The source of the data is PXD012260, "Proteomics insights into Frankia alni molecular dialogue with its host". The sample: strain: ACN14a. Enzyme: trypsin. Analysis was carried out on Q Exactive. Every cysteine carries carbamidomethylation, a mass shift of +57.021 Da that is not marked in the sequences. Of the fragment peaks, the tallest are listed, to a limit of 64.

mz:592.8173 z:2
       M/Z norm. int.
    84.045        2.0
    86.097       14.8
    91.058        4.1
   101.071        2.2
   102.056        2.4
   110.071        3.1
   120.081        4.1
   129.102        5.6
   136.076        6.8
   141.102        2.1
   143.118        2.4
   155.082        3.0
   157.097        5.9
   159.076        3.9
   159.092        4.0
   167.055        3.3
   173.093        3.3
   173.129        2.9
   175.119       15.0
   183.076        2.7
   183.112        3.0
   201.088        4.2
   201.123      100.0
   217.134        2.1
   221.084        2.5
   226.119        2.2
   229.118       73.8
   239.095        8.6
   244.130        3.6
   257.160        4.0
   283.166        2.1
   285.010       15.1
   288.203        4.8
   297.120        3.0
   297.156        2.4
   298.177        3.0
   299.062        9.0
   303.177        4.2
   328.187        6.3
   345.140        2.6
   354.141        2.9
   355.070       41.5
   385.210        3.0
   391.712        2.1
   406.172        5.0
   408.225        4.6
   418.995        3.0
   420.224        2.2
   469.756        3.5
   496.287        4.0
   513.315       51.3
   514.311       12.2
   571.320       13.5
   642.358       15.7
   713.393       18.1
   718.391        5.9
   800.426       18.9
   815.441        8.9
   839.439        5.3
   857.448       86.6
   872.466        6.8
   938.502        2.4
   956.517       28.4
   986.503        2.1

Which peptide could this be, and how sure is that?
* DIVGSAEPLGAR (confidence 99%)

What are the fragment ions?
84.045,Imm-E-18
86.097,Imm-L/I
102.056,Imm-E
129.102,int. VG-28
157.097,int. VG
159.076,int. SA
175.119,y1
201.123,a2
226.119,int. VGS-18
229.118,b2
244.130,int. VGS
303.177,y3
328.187,b3
345.140,int. GSAE
385.210,b4
391.712,y8-18(2+)
420.224,y9-18(2+)
469.756,y10-18(2+)
496.287,y5-17
513.315,y5
642.358,y6
713.393,y7
800.426,y8
839.439,y9-18
857.448,y9
938.502,y10-18
956.517,y10
Probable second peptide in the scan: EANGPFGPELR (2+, m/z 593.80): b2 201.088, y2 288.203, y5 571.320, y6 718.391, y7 815.441, y8 872.466, y9 986.503